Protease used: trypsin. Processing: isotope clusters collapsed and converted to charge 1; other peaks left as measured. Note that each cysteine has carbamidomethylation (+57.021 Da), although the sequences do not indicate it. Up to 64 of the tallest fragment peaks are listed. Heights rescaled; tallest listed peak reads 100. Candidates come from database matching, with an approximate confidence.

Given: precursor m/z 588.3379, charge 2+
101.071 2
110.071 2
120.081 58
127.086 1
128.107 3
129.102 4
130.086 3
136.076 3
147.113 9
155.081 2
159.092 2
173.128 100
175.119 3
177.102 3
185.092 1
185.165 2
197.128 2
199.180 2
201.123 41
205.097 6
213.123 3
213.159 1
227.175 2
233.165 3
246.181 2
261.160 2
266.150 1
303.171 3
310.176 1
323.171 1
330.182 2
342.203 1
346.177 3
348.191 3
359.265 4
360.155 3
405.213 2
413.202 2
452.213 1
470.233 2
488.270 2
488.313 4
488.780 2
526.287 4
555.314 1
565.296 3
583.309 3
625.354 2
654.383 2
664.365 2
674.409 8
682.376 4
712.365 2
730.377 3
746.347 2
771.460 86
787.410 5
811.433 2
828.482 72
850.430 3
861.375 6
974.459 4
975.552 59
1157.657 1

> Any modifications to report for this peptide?
Negative.

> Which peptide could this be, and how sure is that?
SLFGPSVELVK
Conf.: confident

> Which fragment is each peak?
120.081 [imm. F]; 127.086 [internal GP-CO]; 129.102 [y1-H2O]; 130.086 [y1-NH3]; 147.113 [y1]; 155.081 [internal GP]; 173.128 [a2]; 177.102 [internal FG-CO]; 185.092 [internal PS]; 185.165 [internal LV-CO]; 201.123 [b2]; 205.097 [internal FG]; 213.159 [internal LV]; 233.165 [internal LF-CO]; 246.181 [y2]; 261.160 [internal LF]; 330.182 [b3-H2O]; 342.203 [internal VEL]; 348.191 [b3]; 359.265 [y3]; 405.213 [b4]; 413.202 [internal PSVE]; 526.287 [internal PSVEL]; 625.354 [internal PSVELV]; 674.409 [y6]; 771.460 [y7]; 828.482 [y8]; 975.552 [y9]